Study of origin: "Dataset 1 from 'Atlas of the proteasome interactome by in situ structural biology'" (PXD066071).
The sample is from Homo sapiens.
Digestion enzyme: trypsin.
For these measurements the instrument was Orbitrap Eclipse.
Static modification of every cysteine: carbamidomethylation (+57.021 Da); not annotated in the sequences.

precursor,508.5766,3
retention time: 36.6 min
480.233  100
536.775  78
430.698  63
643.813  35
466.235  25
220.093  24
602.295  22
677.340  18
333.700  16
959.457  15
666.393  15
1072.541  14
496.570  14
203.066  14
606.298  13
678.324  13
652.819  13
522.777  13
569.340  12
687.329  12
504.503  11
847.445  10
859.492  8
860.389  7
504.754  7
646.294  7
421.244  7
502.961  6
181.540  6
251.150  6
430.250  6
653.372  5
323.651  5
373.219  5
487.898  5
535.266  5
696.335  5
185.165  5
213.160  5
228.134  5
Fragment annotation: 220.093 -> y2 +SN, 251.150 -> b2 +HL, 646.294 -> b5 +EEH, 323.651 -> b5++, 860.389 -> b7 +VD, 430.698 -> b7++, 959.457 -> b8 +V, 480.233 -> b8++, 1072.541 -> b9 +L, 536.775 -> b9++, 602.295 -> b10++ +M, 652.819 -> b11++ +T, 696.335 -> b12++ +S, 203.066 -> y2-NH3, 643.813 -> b11-H2O++, 687.329 -> b12-H2O++, 185.165 -> internal-VL-CO, 213.160 -> internal-VL
Best match: HLEEHVDVLMTSN - secure
Modifications: none | Elemental formula: C64H102N18O23S | Monoisotopic mass: 1522.7086 Da | Precursor error: -0.4 ppm | Share of listed intensity explained: 66% | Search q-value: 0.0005 | Stretches of unproven order: H1-L2, E3-H5, V6-D7